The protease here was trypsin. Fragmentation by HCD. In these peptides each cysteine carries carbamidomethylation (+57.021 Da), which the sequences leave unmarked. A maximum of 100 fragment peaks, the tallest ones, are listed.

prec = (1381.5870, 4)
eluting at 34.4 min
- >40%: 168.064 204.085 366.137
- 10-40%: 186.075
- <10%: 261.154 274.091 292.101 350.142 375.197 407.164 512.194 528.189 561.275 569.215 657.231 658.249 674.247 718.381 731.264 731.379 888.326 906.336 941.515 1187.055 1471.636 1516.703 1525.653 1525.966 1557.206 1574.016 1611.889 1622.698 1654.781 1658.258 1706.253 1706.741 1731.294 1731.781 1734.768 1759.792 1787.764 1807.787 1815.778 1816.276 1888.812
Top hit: not identified